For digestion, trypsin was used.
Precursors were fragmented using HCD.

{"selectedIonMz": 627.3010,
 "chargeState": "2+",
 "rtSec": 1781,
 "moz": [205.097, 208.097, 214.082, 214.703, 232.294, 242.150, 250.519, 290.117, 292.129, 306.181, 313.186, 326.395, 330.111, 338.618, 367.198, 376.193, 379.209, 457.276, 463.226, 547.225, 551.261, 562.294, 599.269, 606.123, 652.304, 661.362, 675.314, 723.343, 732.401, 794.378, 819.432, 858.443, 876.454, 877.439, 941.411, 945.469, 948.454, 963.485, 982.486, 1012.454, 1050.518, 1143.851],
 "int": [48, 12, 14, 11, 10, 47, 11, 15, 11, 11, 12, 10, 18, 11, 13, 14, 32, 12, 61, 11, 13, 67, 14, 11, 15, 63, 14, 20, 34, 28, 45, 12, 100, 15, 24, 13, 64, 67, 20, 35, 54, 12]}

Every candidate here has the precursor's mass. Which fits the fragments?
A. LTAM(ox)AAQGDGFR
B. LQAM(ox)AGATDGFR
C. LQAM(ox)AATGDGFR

C: LQAM(ox)AATGDGFR. Compare the matched b and y ions: 2 for A, 7 for B and 9 for C.

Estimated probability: 0.99
Peaks accounted for: 242.150: b2, 290.117: internal AM(ox)A, 313.186: b3, 379.209: y3, 551.261: y5, 652.304: y6, 723.343: y7, 794.378: y8, 941.411: y9, 948.454: y10-CH4SO, 1012.454: y10